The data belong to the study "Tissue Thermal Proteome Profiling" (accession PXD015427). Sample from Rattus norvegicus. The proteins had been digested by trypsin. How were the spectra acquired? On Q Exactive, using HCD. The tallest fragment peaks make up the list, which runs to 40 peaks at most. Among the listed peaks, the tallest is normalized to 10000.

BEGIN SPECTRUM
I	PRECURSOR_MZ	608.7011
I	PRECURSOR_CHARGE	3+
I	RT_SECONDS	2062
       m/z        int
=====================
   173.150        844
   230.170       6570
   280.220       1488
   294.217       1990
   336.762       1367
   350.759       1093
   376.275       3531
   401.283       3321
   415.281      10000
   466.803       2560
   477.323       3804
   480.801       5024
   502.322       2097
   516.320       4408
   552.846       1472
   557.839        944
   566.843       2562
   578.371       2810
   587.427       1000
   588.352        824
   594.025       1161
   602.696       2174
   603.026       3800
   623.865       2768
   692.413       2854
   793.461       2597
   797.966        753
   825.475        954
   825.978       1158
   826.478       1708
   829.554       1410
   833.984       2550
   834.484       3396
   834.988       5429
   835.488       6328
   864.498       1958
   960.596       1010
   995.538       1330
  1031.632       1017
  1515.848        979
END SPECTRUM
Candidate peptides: {"(+229.16)-K(+229.16)LEMATNTTK(+229.16)": "very high"}
Calculated monoisotopic mass: 1823.0795 Da | Mass error: +1.1 ppm | Intensity explained: 63% | Organism: Rattus norvegicus | Observed mass: 1823.081 Da
Fragment ions: 415.281 (b3 2+), 230.170 (intact tag), 480.801 (b4 2+), 516.320 (b5 2+), 477.323 (y2), 603.026 (prec-NH3 3+), 376.275 (y1), 692.413 (y4), 578.371 (y3), 623.865 (b7 2+), 793.461 (y5), 566.843 (b6 2+), 602.696 (prec-H2O 3+), 294.217 (b1 2+), 864.498 (y6), 829.554 (b3), 995.538 (y7), 350.759 (b2 2+), 1031.632 (b5), 960.596 (b4), 587.427 (b1), 557.839 (b6-H2O 2+)